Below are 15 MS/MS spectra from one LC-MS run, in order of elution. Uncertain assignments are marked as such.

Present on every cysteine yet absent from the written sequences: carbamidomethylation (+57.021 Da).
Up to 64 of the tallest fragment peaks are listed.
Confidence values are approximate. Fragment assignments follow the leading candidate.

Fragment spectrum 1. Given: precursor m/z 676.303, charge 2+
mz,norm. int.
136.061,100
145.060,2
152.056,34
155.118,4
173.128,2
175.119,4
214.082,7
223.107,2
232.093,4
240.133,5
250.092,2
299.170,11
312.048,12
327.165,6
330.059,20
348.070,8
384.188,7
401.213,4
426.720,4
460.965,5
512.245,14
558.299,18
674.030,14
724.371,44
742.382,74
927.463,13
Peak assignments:
b2	145.060
y1	175.119
b3-H3PO4	214.082
int. LGQ	299.170
b4-H3PO4	327.165
b5-H3PO4	384.188
y8-H2O++	426.720
b6-H3PO4	512.245
y5	558.299
y7-H2O	724.371
y7	742.382
y9	927.463
Peptide call: SGS[Phospho]LGQPSPSAQR
Confidence: 90%
Alternatives: S[Phospho]GSLGQPSPSAQR (5%)
Modified residues: phosphorylation on S3; Calculated mass: 1350.5929 Da; Organism: Homo sapiens; Observed mass: 1350.591 Da

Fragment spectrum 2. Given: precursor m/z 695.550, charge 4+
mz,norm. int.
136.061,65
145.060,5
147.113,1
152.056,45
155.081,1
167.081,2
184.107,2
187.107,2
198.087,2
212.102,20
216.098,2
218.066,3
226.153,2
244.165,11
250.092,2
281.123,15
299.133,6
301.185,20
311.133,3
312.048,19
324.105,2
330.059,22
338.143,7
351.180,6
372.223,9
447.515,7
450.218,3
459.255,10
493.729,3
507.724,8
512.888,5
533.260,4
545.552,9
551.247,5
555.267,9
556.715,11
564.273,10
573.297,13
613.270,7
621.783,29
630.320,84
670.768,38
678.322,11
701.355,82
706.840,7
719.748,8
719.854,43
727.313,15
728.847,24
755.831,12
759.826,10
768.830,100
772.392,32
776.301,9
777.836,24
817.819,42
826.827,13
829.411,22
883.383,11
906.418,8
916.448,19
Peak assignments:
int. SG	145.060
y1	147.113
int. GP	155.081
int. PN-CO	184.107
int. SGA-H2O	198.087
int. PN	212.102
int. SGA	216.098
y2-H2O	226.153
y2	244.165
int. PNS-H2O	281.123
int. PNS	299.133
y3	301.185
b2	324.105
y8++	351.180
y4	372.223
b4-H3PO4	450.218
y5	459.255
y13-H2O++	555.267
b10-H3PO4++	556.715
y13++	564.273
y6	573.297
y7	630.320
b12-H3PO4++	670.768
y8	701.355
y16-H2O++	719.854
b13-H3PO4++	727.313
y16++	728.847
y9	772.392
b13++	776.301
b14-H3PO4++	777.836
b14-H2O++	817.819
b14++	826.827
y10	829.411
b16-H3PO4++	883.383
y11	916.448
Peptide call: S[Phospho]RSHTS[Phospho]EGAHLDITPNSGAAGNSAGPK
Confidence: 25%
Alternatives: SRS[Phospho]HTS[Phospho]EGAHLDITPNSGAAGNSAGPK (20%); S[Phospho]RSHT[Phospho]SEGAHLDITPNSGAAGNSAGPK (15%); S[Phospho]RS[Phospho]HTSEGAHLDITPNSGAAGNSAGPK (15%)
Observed mass: 2778.171 Da

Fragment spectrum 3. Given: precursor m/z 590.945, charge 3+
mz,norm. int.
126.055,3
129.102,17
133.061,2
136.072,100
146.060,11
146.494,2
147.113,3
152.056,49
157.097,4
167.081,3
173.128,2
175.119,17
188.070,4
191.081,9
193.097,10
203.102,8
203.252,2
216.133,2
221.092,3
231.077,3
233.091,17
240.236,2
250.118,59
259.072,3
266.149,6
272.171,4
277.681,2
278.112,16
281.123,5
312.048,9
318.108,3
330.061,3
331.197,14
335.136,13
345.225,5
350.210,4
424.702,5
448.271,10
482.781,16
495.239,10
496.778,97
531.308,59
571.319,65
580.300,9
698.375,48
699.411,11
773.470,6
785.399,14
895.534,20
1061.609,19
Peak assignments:
y1	175.119
int. YG-CO	193.097
int. YG	221.092
a2	250.118
b2	278.112
b3-NH3	318.108
b3	335.136
y3	345.225
y6++	350.210
y8++	448.271
y9-H3PO4++	482.781
y10-H3PO4++	531.308
y5	571.319
y10++	580.300
y13-H3PO4++	698.375
y6	699.411
y8	895.534
y10-H3PO4	1061.609
Peptide call: NYGYNPS[Phospho]PVKPEGLR
Confidence: 99%
Alternatives: none
Modified residues: phosphorylation on S7; Calculated mass: 1769.8138 Da; Organism: Homo sapiens; Observed mass: 1769.813 Da

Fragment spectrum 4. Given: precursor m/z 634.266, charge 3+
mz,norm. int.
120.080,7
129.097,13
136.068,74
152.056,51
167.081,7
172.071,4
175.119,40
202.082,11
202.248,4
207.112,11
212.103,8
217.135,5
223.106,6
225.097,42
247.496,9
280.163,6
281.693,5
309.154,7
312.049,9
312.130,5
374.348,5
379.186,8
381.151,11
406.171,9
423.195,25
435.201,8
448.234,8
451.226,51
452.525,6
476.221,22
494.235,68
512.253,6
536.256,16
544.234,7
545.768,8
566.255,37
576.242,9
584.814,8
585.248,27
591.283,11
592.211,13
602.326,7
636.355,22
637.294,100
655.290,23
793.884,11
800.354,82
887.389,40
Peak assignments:
imm F	120.080
y1	175.119
int. NS	202.082
int. PN	212.103
b2	225.097
int. PPN	309.154
b3	312.130
b4-H3PO4	381.151
int. PPNN	423.195
y3	451.226
b5-H3PO4	494.235
y4	566.255
int. PNNSY	576.242
b6-H3PO4	591.283
b5	592.211
y5	637.294
y11++	655.290
y6	800.354
y7	887.389
Peptide call: SHSS[Phospho]LPPNNSYADFER
Confidence: 85%
Alternatives: SHS[Phospho]SLPPNNSYADFER (15%)
Modified residues: phosphorylation on S4; Calculated mass: 1899.7789 Da; Organism: Homo sapiens; Observed mass: 1899.776 Da

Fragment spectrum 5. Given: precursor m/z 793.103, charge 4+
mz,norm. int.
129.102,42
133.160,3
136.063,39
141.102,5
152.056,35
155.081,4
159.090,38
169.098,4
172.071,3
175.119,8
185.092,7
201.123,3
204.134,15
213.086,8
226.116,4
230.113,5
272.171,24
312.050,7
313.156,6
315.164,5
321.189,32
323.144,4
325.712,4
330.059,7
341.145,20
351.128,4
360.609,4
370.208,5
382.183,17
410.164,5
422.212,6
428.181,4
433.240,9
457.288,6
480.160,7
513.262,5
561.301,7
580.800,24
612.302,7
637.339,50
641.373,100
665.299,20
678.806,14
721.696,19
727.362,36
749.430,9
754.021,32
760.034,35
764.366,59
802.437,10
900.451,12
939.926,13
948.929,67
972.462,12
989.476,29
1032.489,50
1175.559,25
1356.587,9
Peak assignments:
int. PA-CO	141.102
imm W	159.090
int. PA	169.098
y1	175.119
int. PS	185.092
int. SL	201.123
int. PD	213.086
int. PAG	226.116
y2	272.171
y6++	321.189
int. ANH	323.144
int. PDQ	341.145
int. PSGK	370.208
b9-H2O++	422.212
y4	457.288
int. PDQSLA	612.302
y6	641.373
b7	665.299
y13-H3PO4++	678.806
b8	764.366
y18-H3PO4++	948.929
y9	972.462
b11	989.476
b12	1175.559
y13-H3PO4	1356.587
Peptide call: GDAVANHVPAGWPDQSLAES[Phospho]DSEDPSGKPR
Confidence: 80%
Alternatives: GDAVANHVPAGWPDQSLAESDS[Phospho]EDPSGKPR (10%)
Organism: Homo sapiens; Observed mass: 3168.383 Da

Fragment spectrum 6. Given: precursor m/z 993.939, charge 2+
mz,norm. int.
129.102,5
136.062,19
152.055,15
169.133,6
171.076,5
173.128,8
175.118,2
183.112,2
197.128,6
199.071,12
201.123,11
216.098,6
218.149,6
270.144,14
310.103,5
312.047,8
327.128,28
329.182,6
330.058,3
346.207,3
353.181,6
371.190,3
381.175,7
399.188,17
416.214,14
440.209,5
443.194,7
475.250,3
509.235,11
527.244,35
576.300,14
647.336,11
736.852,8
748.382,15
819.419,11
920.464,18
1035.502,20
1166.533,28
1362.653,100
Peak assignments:
y1-H2O	129.102
int. PV-CO	169.133
a2	173.128
b2-H2O	183.112
int. PV	197.128
b2	201.123
y2	218.149
b3-H3PO4	270.144
y3-NH3	329.182
y3	346.207
b4-H3PO4	399.188
int. PVMD	443.194
y4	475.250
b5-H3PO4	527.244
y5	576.300
y6	647.336
y14-H2O++	736.852
y7	748.382
y8	819.419
y9	920.464
y10	1035.502
y11	1166.533
y13	1362.653
Peptide call: SLS[Phospho]EQPVMDTATATEQAK
Confidence: 95%
Alternatives: none
Modified residues: phosphorylation on S3; Calculated mass: 1985.8653 Da; Organism: Homo sapiens; Observed mass: 1985.863 Da

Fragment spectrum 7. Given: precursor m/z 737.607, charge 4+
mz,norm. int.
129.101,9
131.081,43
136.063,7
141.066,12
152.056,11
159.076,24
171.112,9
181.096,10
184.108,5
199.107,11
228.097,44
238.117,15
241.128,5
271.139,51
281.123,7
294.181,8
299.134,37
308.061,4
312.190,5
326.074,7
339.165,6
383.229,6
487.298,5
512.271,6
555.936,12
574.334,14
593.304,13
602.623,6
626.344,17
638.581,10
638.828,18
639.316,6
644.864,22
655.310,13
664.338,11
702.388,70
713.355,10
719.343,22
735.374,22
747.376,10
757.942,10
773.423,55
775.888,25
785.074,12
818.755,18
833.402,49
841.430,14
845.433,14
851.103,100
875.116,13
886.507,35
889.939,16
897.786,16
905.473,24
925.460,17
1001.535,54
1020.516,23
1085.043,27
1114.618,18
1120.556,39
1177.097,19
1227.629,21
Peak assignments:
y1-H2O	129.101
a2	131.081
b2-H2O	141.066
b2	159.076
int. PT-CO	171.112
int. PT-H2O	181.096
int. PT	199.107
b3-H3PO4	228.097
int. PTL-H2O	294.181
b4-H3PO4	299.134
b3-H2O	308.061
int. PTL	312.190
b3	326.074
int. APTL	383.229
y4	487.298
int. PTLAE	512.271
y5	574.334
y12++	626.344
y7	702.388
y21+++	747.376
y8	773.423
y22+++	785.074
y23+++	818.755
y16++	841.430
y24+++	851.103
y9	886.507
y17++	905.473
y10	1001.535
y19++	1020.516
y20++	1085.043
y11	1114.618
y21++	1120.556
y22++	1177.097
y23++	1227.629
Peptide call: SAS[Phospho]APTLAETEKETAEHLDLAGASSRPK
Confidence: 90%
Alternatives: S[Phospho]ASAPTLAETEKETAEHLDLAGASSRPK (5%)
Modified residues: phosphorylation on S3; Calculated mass: 2946.3972 Da; Organism: Homo sapiens; Observed mass: 2946.399 Da

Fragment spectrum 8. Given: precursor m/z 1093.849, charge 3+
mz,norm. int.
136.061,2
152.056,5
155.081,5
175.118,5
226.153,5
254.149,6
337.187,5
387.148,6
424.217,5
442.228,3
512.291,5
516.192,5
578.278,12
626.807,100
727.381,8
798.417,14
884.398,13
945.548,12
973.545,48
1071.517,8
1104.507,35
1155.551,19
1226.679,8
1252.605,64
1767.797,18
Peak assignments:
int. PG	155.081
y1	175.118
int. PGV	254.149
int. PSSD	387.148
int. PGVTS	442.228
y4	512.291
int. PSSDE	516.192
y10++	578.278
y11++	626.807
y6	727.381
y7	798.417
y16++	884.398
b9-H3PO4	973.545
b9	1071.517
y10	1155.551
b12-H3PO4	1226.679
y11	1252.605
y16	1767.797
Peptide call: T[Phospho]PPRDLPTIPGVTSPSSDEPPMEASQSHLR
Confidence: 75%
Alternatives: TPPRDLPT[Phospho]IPGVTSPSSDEPPMEASQSHLR (10%)
Organism: Homo sapiens; Observed mass: 3278.525 Da

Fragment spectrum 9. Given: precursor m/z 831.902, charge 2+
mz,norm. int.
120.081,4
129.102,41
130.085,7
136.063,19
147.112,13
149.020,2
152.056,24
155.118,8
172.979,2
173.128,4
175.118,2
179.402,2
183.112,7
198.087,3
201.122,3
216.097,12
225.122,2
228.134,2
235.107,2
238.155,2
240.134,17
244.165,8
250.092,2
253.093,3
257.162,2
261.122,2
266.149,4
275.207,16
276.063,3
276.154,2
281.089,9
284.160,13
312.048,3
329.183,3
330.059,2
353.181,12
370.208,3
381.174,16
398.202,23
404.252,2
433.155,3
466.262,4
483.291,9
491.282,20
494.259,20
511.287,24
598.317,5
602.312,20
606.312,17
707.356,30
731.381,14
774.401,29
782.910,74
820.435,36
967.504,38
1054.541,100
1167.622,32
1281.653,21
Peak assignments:
imm F	120.081
y1-H2O	129.102
y1-NH3	130.085
y1	147.112
int. LS-CO	173.128
b2-H3PO4	183.112
int. TN-H2O	198.087
int. LS	201.122
int. TN	216.097
int. NL	228.134
int. SF	235.107
a2	253.093
y2	275.207
b2	281.089
b3-H3PO4	284.160
int. LTN	329.183
b4-H3PO4	398.202
y3	404.252
int. TDSE	433.155
y4	491.282
b5-H3PO4	511.287
b6-H3PO4	598.317
y5	606.312
y6	707.356
p-H3PO4++	782.910
y7	820.435
y8	967.504
y9	1054.541
y10	1167.622
Peptide call: S[Phospho]LTNLSFLTDSEKK
Confidence: 95%
Alternatives: none
Modified residues: phosphorylation on S1; Calculated mass: 1661.7913 Da; Organism: Homo sapiens; Observed mass: 1661.789 Da

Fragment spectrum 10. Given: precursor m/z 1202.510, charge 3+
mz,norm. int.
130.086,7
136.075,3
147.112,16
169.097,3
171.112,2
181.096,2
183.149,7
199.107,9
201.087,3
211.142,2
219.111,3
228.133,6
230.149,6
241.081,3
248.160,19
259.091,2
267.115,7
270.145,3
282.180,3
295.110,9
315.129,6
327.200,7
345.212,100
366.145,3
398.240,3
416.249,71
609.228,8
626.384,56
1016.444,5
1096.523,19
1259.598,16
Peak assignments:
y1-NH3	130.086
imm Y	136.075
y1	147.112
int. AP	169.097
int. PT-CO	171.112
int. PT-H2O	181.096
int. PI-CO	183.149
int. PT	199.107
int. AE	201.087
int. PI	211.142
int. VQ	228.133
y2-H2O	230.149
int. EE-H2O	241.081
y2	248.160
int. EE	259.091
a2	267.115
int. PTA	270.145
int. PIA	282.180
b2	295.110
int. AEN	315.129
y3-H2O	327.200
y3	345.212
b3	366.145
y4-H2O	398.240
y4	416.249
b5	609.228
y6	626.384
b10-H2O	1016.444
y11-H3PO4	1096.523
Peptide call: YMAENPTAGVVQEEEEDNLEYDS[Phospho]DGNPIAPTK
Confidence: 90%
Alternatives: none
Modified residues: phosphorylation on S23; Calculated mass: 3604.5076 Da; Organism: Homo sapiens; Observed mass: 3604.508 Da

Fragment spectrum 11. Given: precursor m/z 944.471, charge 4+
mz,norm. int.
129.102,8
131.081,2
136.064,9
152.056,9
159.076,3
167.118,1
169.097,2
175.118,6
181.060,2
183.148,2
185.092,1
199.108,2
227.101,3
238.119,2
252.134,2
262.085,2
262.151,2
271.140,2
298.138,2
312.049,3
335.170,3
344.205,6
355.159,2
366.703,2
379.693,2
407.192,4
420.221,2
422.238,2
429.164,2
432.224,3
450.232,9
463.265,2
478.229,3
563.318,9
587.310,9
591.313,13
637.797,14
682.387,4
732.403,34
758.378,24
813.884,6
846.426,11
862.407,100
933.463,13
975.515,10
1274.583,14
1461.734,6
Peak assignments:
int. SA-CO	131.081
int. SA	159.076
int. AP	169.097
y1	175.118
int. PS	185.092
int. PT	199.108
int. PE	227.101
int. PPG	252.134
y2	262.151
int. PPPD	407.192
y4	420.221
int. PEDS	429.164
int. PPPSA	450.232
b5-H3PO4	463.265
int. PPPDA	478.229
int. PPPSAL	563.318
int. PPPDAL	591.313
y12++	637.797
b15-H3PO4++	682.387
y16++	813.884
y8	846.426
y17++	862.407
y9	933.463
y12	1274.583
b15	1461.734
Peptide call: KPPGT[Phospho]PPPSALPLGAPPPDALPPGPTPEDSPSLETGSR
Confidence: 65%
Alternatives: KPPGTPPPS[Phospho]ALPLGAPPPDALPPGPTPEDSPSLETGSR (25%)
Organism: Homo sapiens; Observed mass: 3773.855 Da

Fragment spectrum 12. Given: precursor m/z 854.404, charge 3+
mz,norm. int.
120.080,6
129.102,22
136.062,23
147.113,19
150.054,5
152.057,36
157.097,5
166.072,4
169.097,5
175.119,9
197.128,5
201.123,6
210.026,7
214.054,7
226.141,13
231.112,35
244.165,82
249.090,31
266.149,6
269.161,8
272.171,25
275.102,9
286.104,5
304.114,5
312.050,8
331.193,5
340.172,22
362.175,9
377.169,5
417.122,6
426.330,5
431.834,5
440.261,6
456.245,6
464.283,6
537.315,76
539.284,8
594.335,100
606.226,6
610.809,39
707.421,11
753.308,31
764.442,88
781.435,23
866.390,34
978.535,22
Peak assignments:
imm F	120.080
int. VG-CO	129.102
int. VG	157.097
int. PA	169.097
y1	175.119
int. LS	201.123
int. PPA	266.149
y5++	269.161
y2	272.171
int. STD-H2O	286.104
int. STD	304.114
b3-H3PO4	340.172
int. GDED	417.122
y4	440.261
y5	537.315
y6	594.335
y7	707.421
b6	753.308
y8	764.442
b7	866.390
y10	978.535
Peptide call: RNS[Phospho]PAFLSTDLGDEDVGLGPPAPR
Confidence: 90%
Alternatives: none
Modified residues: phosphorylation on S3; Calculated mass: 2560.1959 Da; Organism: Homo sapiens; Observed mass: 2560.190 Da

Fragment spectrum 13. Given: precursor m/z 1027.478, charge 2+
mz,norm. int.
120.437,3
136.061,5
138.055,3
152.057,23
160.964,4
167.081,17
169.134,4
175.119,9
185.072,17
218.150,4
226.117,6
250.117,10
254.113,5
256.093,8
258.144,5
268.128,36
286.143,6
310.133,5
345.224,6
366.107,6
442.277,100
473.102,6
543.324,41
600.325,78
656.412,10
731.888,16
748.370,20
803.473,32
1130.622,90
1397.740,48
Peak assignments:
y1	175.119
b3-H2O	256.093
y3	345.224
int. PTS[Phospho]	366.107
y4	442.277
y5	543.324
y11-H3PO4++	600.325
y6	656.412
y13++	748.370
y7	803.473
y10	1130.622
y13-H3PO4	1397.740
Peptide call: DSAPSTPTS[Phospho]PTEFLTPGLR
Confidence: 90%
Alternatives: DSAPSTPT[Phospho]SPTEFLTPGLR (5%)
Modified residues: phosphorylation on S9; Calculated mass: 2052.9405 Da; Organism: Homo sapiens; Observed mass: 2052.941 Da

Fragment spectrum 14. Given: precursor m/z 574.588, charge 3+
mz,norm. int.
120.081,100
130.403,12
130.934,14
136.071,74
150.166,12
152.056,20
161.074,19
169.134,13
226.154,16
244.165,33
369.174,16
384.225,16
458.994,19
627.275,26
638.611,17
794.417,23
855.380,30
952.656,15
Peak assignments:
imm F	120.081
a2	161.074
y2-H2O	226.154
y2	244.165
int. DGPV	369.174
y5	627.275
y7	855.380
Peptide call: GMYDGPVFDLTTT[Phospho]PK
Confidence: 45%
Alternatives: GMYDGPVFDLT[Phospho]TTPK (10%); GMYDGPVFDLTT[Phospho]TPK (5%)
Observed mass: 1720.742 Da

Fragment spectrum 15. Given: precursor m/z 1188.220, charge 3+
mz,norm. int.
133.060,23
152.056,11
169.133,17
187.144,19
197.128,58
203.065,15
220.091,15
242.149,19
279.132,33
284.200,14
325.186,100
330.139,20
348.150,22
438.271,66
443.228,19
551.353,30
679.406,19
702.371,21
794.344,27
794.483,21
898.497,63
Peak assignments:
y1	133.060
a2	187.144
b2-H2O	197.128
y2-NH3	203.065
y2	220.091
int. QL	242.149
int. PVQ	325.186
y3-H2O	330.139
y3	348.150
int. PVQL	438.271
y4-H2O	443.228
int. PVQLL	551.353
int. PVQLLQ	679.406
y6	702.371
y8	898.497
Peptide call: TLENPVLAS[Phospho]PPKEDEDGASEENYVPVQLLQSN
Confidence: 40%
Alternatives: T[Phospho]LENPVLASPPKEDEDGASEENYVPVQLLQSN (15%); TLENPVLASPPKEDEDGAS[Phospho]EENYVPVQLLQSN (5%)
Observed mass: 3561.638 Da

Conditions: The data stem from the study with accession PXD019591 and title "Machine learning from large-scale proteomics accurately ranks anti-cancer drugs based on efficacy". Sample from Homo sapiens. Urea lysis, trypsin digestion, Oasis HLB desalting, TiO2 phosphopeptide enrichment; LC-MS/MS on Dionex UltiMate 3000 with Q Exactive Plus, 60 min gradient, data-dependent HCD acquisition. Cleavage enzyme: trypsin. MS instrument: Q Exactive Plus.